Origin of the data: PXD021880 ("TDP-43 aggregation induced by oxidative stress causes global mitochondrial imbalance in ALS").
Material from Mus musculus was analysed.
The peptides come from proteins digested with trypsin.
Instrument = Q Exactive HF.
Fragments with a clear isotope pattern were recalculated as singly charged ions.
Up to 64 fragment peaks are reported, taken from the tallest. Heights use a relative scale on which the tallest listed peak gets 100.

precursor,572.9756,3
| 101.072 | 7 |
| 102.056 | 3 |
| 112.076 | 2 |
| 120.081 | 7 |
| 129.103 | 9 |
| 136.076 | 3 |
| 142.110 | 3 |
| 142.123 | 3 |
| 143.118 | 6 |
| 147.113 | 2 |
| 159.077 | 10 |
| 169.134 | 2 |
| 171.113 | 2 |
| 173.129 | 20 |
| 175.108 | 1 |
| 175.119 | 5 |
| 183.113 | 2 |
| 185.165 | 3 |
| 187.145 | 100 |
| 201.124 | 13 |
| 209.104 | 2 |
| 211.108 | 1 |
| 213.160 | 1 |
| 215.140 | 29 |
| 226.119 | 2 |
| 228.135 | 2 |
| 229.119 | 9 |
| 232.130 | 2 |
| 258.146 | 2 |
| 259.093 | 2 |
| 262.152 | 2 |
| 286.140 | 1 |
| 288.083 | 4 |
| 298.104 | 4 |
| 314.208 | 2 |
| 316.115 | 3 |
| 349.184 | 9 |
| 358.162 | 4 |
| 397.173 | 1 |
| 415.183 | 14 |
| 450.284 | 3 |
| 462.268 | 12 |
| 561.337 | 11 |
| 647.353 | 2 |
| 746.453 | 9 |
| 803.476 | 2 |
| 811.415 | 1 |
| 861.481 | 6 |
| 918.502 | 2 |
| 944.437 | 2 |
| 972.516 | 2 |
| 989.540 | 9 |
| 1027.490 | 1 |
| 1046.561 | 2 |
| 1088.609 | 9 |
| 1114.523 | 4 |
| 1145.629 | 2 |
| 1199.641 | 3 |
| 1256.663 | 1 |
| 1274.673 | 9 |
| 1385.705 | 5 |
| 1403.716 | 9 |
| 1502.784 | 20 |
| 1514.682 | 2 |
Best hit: TIVEE[+57.0215]VQDGKVISSR, probability 60%; else TIVE[+57.0215]EVQDGKVISSR, probability 10%; else TIVEEVQDGK[+57.0215]VISSR, probability 5%
Localization is not certain.
Peak annotations (first sequence):
187.145,a2
215.140,b2
1502.784,y13
173.129,internal IS-CO
415.183,internal VEE[+57.0215]
201.124,internal IS
462.268,y4
561.337,y5
989.540,y9
746.453,y7
349.184,y3
1403.716,y12
229.119,internal VE
1088.609,y10
1274.673,y11
101.072,immonium Q
861.481,y8
1385.705,y12-H2O
175.119,y1
298.104,internal EE[+57.0215]-H2O
102.056,immonium E
316.115,internal EE[+57.0215]
185.165,internal IV-CO
314.208,b3
262.152,y2
228.135,internal VQ
183.113,internal IS-H2O
258.146,internal E[+57.0215]V-CO
972.516,y9-NH3
397.173,internal VEE[+57.0215]-H2O
211.108,internal VE-H2O
1256.663,y11-H2O
213.160,internal IV
286.140,internal E[+57.0215]V